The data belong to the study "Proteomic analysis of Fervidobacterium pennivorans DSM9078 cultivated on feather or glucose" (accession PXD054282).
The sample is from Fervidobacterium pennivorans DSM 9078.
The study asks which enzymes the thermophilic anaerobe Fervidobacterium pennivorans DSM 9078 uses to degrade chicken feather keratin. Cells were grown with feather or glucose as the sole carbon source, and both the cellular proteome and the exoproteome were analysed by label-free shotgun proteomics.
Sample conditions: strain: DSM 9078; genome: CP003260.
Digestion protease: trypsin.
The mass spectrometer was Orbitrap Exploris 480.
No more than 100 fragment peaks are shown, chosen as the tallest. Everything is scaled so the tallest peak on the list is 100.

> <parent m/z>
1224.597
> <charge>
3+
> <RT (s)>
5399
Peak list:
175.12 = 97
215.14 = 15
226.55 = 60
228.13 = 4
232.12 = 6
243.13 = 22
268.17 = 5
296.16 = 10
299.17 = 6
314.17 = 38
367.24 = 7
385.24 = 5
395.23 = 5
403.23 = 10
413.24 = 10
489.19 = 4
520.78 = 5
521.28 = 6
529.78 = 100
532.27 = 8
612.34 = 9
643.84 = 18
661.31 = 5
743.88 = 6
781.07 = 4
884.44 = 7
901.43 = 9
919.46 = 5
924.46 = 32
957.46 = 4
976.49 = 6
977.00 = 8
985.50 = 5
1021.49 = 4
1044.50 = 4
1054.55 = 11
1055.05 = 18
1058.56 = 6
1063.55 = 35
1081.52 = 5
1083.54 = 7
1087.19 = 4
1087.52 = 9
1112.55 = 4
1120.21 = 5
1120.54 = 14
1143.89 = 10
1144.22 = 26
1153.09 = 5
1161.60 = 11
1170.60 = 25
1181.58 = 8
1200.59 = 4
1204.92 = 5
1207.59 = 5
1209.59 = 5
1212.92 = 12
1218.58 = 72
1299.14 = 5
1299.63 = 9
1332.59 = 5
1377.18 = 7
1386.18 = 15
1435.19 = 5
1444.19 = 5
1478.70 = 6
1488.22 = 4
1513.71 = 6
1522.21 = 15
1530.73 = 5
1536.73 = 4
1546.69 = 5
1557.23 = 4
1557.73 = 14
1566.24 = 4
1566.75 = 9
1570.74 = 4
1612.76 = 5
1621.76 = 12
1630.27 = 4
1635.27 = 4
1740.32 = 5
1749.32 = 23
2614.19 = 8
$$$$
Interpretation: ELAVQASSDTNTDVDRNQIQAELDQLREEIDR
Match confidence: 99%
Modifications: none | Formula: C149H247N47O61 | Calculated monoisotopic mass: 3670.7671 Da | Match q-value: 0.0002 | Precursor neutral mass: 3670.769 Da | Residues the ladder does not order: S7-D9, T10-D13, V14-D15, N17-Q20, A21-E22, L23-D24, Q25-R27, I30-D31
Peak assignments: y8++ = 529.78, y1 = 175.12, precursor-H2O+++ = 1218.58, b3 = 314.17, y17++ = 1063.55, y30+++ isotope = 1144.22, y19++ = 1170.60, b31++ = 1749.32, b2 = 243.13, y10++ = 643.84, y17-NH3++ = 1055.05, y26-NH3++ = 1522.21, a2 = 215.14, y23++ = 1386.18, y27-NH3++ = 1557.73, y29+++ isotope = 1120.54, y28-NH3++ = 1621.76, y17-H2O++ = 1054.55, y19-H2O++ = 1161.60, y3 = 403.23, y30+++ = 1143.89, b3-H2O = 296.16, b4 = 413.24, y27++ isotope = 1566.75, b6 = 612.34, b9 = 901.43, y4 = 532.27, b24 = 2614.19, y31+++ = 1181.58, y16-NH3++ = 977.00, y23-H2O++ = 1377.18, y12++ = 743.88, y8 = 1058.56, y25-NH3++ = 1478.70, int(AVQ) = 299.17, y8-NH3++ = 521.28, y16-H2O++ = 976.49, b15 = 1546.69, y26++ = 1530.73, b4-H2O = 395.23, y16++ = 985.50, b13 = 1332.59, y5 = 661.31, a4 = 385.24, y24-NH3++ = 1435.19, y29+++ = 1120.21, y8-H2O++ = 520.78, y15-H2O++ = 919.46, b31-H2O++ = 1740.32, b29++ = 1635.27, y27-H2O++ = 1557.23, y28++ = 1630.27, b28++ = 1570.74, y27++ = 1566.24, y18-NH3++ = 1112.55, int(VQ) = 228.13